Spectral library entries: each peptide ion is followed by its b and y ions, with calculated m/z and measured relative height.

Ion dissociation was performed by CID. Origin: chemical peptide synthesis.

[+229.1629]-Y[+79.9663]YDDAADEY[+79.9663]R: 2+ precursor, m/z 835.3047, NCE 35
418.149, 210 "y2"
460.163, 20 "y7²⁺"
473.200, 100 "b1"
547.191, 290 "y3"
636.263, 40 "b2"
662.218, 100 "y4"
733.255, 130 "y5"
751.290, 490 "b3"
804.292, 999 "y6"
866.317, 669 "b4"
919.319, 380 "y7"
937.354, 120 "b5"
1008.391, 140 "b6"
1034.346, 40 "y8"
1123.418, 430 "b7"
1197.410, 80 "y9"
1252.461, 160 "b8"
1495.490, 50 "b9"

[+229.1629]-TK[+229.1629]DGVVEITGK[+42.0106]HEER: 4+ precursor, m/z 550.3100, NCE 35
175.119, 20 "y1"
285.635, 60 "y4²⁺"
304.162, 100 "y2"
344.742, 10 "b2²⁺"
370.688, 30 "y5²⁺"
399.199, 70 "y6²⁺"
402.255, 190 "b3²⁺"
430.766, 40 "b4²⁺"
433.204, 80 "y3"
449.723, 160 "y7²⁺"
465.912, 30 "y12³⁺"
480.300, 270 "b5²⁺"
506.265, 130 "y8²⁺"
529.834, 160 "b6²⁺"
570.263, 210 "y4"
589.345, 80 "b12³⁺"
594.355, 999 "b7²⁺"
620.320, 20 "y10²⁺"
623.341, 50 "y14³⁺"
632.359, 230 "b13³⁺"
650.897, 290 "b8²⁺"
675.374, 150 "b14³⁺"
698.365, 70 "y12²⁺"
701.421, 90 "b9²⁺"
729.932, 70 "b10²⁺"
740.369, 50 "y5"
797.390, 200 "y6"
814.985, 120 "b11²⁺"
898.438, 140 "y7"
1011.522, 20 "y8"
1012.557, 10 "b14²⁺"
1140.564, 10 "y9"

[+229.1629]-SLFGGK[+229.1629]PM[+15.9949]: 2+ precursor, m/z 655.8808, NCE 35
263.106, 60 "y2"
317.202, 100 "b1"
430.286, 150 "b2"
524.831, 999 "b6²⁺"
573.358, 60 "b7²⁺"
577.355, 230 "b3"
620.364, 20 "y3"
634.376, 120 "b4"
677.385, 30 "y4"
691.398, 30 "b5"
734.407, 130 "y5"
881.475, 130 "y6"
994.559, 60 "y7"
1048.656, 100 "b6"

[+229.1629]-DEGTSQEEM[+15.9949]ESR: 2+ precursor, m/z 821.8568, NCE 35
262.151, 333 "y2"
345.197, 666 "b1"
474.240, 666 "b2"
976.442, 666 "b7"
1105.485, 999 "b8"
1169.474, 333 "y10"
1298.516, 666 "y11"